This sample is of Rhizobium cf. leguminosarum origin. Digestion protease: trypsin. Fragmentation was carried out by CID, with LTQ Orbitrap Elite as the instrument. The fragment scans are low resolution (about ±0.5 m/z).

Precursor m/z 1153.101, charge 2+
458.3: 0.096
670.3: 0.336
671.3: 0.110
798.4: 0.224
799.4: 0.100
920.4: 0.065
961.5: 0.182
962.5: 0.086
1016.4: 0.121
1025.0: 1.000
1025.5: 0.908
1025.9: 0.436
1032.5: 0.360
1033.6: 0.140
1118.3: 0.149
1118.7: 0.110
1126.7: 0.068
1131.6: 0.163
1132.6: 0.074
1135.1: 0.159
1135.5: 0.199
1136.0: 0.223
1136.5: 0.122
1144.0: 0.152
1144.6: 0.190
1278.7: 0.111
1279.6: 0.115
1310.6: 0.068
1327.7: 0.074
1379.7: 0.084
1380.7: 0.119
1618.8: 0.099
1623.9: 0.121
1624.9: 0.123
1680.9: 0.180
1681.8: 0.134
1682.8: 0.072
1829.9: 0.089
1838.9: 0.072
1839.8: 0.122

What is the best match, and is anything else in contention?
QQPLGTGPFTFVAYQPDAVIR (prob. 99%)

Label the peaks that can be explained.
{"y(4)": 458.3, "y(6)": 670.3, "y(6) iso1": 671.3, "y(7)": 798.4, "y(7) iso1": 799.4, "y(17)++": 920.4, "y(8)": 961.5, "y(8) iso1": 962.5, "y(19)++": 1025.0, "y(9)": 1032.5, "y(9) iso1": 1033.6, "y(10)": 1131.6, "y(10) iso1": 1132.6, "precursor-H2O++": 1144.0, "y(11)": 1278.7, "b(13)-NH3": 1327.7, "y(12)": 1379.7, "b(15)-NH3": 1618.8, "y(14)": 1623.9, "y(14) iso1": 1624.9, "y(15)": 1680.9, "y(15) iso1": 1681.8, "b(17)-H2O": 1829.9, "y(17)": 1838.9}